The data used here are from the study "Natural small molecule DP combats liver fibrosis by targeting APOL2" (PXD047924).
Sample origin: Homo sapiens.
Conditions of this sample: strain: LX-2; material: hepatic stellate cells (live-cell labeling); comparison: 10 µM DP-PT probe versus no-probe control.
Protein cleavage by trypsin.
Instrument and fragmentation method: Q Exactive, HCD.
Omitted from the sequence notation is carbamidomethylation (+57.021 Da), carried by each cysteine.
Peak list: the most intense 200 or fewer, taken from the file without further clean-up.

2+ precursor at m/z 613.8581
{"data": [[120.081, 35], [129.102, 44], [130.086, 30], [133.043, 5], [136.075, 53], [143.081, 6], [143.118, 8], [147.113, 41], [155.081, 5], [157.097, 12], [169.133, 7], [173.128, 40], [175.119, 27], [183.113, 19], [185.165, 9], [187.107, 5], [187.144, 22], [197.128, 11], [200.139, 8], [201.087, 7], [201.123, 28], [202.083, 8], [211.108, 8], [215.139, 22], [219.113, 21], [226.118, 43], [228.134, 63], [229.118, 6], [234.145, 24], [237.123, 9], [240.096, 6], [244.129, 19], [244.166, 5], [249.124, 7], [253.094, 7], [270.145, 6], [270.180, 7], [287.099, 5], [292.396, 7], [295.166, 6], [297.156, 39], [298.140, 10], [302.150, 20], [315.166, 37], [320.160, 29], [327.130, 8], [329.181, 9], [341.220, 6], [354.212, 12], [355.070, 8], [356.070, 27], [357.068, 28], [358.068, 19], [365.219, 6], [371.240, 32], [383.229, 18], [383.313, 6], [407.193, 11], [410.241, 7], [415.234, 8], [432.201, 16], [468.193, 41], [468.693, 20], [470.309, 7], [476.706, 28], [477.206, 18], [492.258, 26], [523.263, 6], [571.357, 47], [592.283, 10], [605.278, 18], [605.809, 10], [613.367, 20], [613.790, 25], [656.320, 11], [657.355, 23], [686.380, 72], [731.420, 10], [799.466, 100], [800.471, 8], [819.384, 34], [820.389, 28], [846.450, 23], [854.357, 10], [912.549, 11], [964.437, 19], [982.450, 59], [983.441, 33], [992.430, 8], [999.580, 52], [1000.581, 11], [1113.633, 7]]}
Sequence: LNSLLDTVPVR - 0.99
Modified residues: none
Elemental formula: C54H95N15O17
Monoisotopic mass: 1225.7030 Da
Source protein: Phospholipid transfer protein (PLTP, P55058)
Measured neutral mass: 1225.702 Da
Specificity: one end was not made by the enzyme
Residues the ladder does not order: P9-V10
Peak assignments: 175.119 y1, 200.139 a2, 211.108 b2-17, 228.134 b2, 297.156 b3-18, 298.140 b3-17, 315.166 b3, 354.212 y3-17, 371.240 y3, 410.241 b4-18, 470.309 y4, 571.357 y5, 686.380 y6, 799.466 y7, 800.471 y7 13C, 912.549 y8, 999.580 y9, 1000.581 y9 13C, 1113.633 y10